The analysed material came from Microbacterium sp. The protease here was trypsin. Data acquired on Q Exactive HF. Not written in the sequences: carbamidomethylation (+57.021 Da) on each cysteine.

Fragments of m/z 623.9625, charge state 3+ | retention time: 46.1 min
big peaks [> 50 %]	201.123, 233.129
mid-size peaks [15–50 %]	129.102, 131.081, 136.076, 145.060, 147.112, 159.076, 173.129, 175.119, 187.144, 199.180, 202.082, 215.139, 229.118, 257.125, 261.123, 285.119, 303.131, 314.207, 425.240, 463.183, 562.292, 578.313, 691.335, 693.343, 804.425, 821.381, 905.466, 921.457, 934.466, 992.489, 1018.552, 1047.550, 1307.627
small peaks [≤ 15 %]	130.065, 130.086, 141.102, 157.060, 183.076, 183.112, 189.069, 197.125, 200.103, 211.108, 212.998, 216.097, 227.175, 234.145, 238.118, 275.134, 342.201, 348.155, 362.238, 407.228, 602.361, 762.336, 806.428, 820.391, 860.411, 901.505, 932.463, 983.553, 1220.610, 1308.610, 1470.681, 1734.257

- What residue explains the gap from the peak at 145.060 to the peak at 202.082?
  The residue matching the gap of 57.022 is glycine (G), residue mass 57.021.

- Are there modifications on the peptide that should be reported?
  No reportable modification.

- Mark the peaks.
  147.112	y1 +K
234.145	y2 +S
362.238	y3 +K
578.313	y5 +TD
693.343	y6 +D
806.428	y7 +I
921.457	y8 +D
992.489	y9 +A
1220.610	y11 +DL
1307.627	y12 +S
1470.681	y13 +Y
145.060	b2 +SG
202.082	b3 +G
303.131	b4 +T
129.102	y1-H2O
130.086	y1-NH3
285.119	b4-H2O
275.134	a4
216.097	internal-GGT
348.155	internal-PYS
463.183	internal-PYSD
136.076	immonium Y

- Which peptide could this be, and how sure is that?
  SGGTPYSDLADIDTDKSK
Posterior probability: 0.99

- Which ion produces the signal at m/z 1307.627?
  m/z 1307.627 = y12; the last 12 residues (SDLADIDTDKSK), charge 1+.

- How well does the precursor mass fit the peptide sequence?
  With a calculated m/z of 623.9619, the error comes to +0.9 ppm.